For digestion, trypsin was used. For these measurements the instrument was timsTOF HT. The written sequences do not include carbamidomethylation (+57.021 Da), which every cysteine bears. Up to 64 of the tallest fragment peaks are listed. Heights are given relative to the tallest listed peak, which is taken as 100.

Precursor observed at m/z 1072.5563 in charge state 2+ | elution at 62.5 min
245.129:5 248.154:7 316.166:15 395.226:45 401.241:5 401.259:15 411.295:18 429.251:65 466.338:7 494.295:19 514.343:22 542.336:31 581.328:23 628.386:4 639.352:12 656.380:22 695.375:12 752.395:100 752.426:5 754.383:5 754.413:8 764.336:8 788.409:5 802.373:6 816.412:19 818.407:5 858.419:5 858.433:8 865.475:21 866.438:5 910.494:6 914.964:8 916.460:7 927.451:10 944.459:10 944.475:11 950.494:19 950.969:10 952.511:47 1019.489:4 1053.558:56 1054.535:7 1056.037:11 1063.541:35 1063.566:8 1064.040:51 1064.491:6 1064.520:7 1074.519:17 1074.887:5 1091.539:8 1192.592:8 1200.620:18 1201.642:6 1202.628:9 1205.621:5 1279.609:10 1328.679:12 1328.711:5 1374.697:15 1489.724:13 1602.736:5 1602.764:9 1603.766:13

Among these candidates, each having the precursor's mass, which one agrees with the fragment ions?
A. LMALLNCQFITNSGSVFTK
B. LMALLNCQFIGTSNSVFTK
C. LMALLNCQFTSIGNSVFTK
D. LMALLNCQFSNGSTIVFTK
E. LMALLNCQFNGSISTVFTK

C fits best. Per candidate, the matched b and y ions number 18 for A, 19 for B, 24 for C, 17 for D and 17 for E.

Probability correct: 0.99
Peaks accounted for:
- 395.23: y3
- 494.30: y4
- 581.33: y5
- 695.38: y6
- 752.40: y7
- 865.48: y8
- 952.51: y9
- 1053.56: y10
- 1200.62: y11
- 1328.68: y12
- 1602.76: y14
- 858.42: y15(2+)
- 914.96: y16(2+)
- 950.49: y17(2+)
- 245.13: b2
- 316.17: b3
- 429.25: b4
- 542.34: b5
- 656.38: b6
- 816.41: b7
- 944.48: b8
- 1091.54: b9
- 1192.59: b10
- 1279.61: b11
- 639.35: b6-NH3
- 927.45: b8-NH3
- 1074.52: b9-NH3
- 1374.70: b12-H2O
- 401.26: a4
- 514.34: a5
- 628.39: a6
- 788.41: a7
- 1063.54: p-H2O(2+)
- 1064.04: p-NH3(2+)
- 1603.77: y14 13C